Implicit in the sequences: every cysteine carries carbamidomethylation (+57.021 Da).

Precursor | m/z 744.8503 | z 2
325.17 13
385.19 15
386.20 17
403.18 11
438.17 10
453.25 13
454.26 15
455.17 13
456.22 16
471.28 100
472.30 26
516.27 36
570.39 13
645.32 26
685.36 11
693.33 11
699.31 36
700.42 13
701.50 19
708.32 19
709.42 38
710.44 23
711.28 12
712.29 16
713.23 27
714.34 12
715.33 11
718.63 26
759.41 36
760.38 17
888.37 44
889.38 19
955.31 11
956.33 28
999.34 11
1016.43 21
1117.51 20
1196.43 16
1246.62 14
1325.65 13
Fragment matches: y3 +QQK = 403.18, y4 +L = 516.27, y5 +E = 645.32, y6 +N = 759.41, y7 +E = 888.37, y8 +Q = 1016.43, y9 +T = 1117.51, y10 +E = 1246.62, y3-H2O = 385.19, y3-NH3 = 386.20, b4-NH3 = 456.22, b6-H2O = 712.29, b6-NH3 = 713.23, b8-H2O = 955.31, b8-NH3 = 956.33, b10-H2O = 1196.43, b6-NH3 isotope = 714.34, y6 isotope = 760.38, y7 isotope = 889.38
Proposed peptide: QNETQENELQQK, probability 0.99
Formula: C59H97N19O26
Precursor mass error: +0.6 ppm
Matched intensity: 47%
Bond coverage: 8 of 11
Protein match: Flagellar attachment zone protein 1 (TCDM_07343, V5BAB9)
Organism: Trypanosoma cruzi

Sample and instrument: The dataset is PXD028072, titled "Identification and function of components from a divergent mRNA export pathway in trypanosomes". The sample was obtained from Trypanosoma cruzi Dm28c. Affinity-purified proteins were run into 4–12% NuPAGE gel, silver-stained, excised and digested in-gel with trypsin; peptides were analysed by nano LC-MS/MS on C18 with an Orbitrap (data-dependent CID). Sample details: strain: Dm28c; genotype: wild type. Proteins were cut into peptides with trypsin. Instrument for these spectra: LTQ Orbitrap XL ETD. Fragment masses are of low resolution, good to about 0.5 m/z.